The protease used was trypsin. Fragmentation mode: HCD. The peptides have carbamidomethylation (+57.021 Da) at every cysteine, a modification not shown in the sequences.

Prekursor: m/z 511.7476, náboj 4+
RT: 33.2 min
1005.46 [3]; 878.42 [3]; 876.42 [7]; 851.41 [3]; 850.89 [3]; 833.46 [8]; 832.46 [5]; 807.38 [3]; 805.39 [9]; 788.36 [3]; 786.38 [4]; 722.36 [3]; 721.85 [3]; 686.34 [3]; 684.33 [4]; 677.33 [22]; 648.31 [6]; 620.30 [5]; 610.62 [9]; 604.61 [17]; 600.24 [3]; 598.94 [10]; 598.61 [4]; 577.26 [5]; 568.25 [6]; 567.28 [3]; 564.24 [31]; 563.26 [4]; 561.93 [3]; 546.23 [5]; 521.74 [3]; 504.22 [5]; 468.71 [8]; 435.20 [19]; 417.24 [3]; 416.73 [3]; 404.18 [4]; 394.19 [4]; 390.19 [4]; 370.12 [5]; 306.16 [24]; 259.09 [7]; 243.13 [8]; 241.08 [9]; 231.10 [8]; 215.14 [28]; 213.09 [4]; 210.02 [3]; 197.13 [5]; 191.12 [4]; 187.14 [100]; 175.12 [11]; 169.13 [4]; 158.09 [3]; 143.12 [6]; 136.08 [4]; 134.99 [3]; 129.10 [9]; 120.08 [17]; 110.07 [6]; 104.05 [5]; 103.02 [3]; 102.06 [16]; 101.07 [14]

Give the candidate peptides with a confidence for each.
TLEEEAKTHEAQIQ[Deamidated]EMR (prob. 0.99)

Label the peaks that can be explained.
175.12 y1 +R
306.16 y2 +M
435.20 y3 +E
564.24 y4 +Q[Deamidated]
677.33 y5 +I
805.39 y6 +Q
876.42 y7 +A
1005.46 y8 +E
686.34 y11^2+ +KTH
721.85 y12^2+ +A
786.38 y13^2+ +E
850.89 y14^2+ +E
610.62 y15^3+ +E
648.31 y16^3+ +L
215.14 b2 +TL
390.19 b10^3+
620.30 b11^2+ +A
684.33 b12^2+ +Q
158.09 y1-NH3
546.23 y4-H2O
788.36 y6-NH3
394.19 y6-H2O^2+
197.13 b2-H2O
187.14 a2
231.10 int. EE-CO
241.08 int. EE-H2O
243.13 int. LE
259.09 int. EE
101.07 Q immonium
102.06 E immonium
104.05 M immonium
110.07 H immonium
722.36 y12^2+ isotope

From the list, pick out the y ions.
y1, y2, y3, y4, y5, y6, y7, y8, y11, y12, y13, y14, y15 and y16.

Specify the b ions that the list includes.
b2, b10, b11 and b12.

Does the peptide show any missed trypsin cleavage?
1, C-terminal to K7.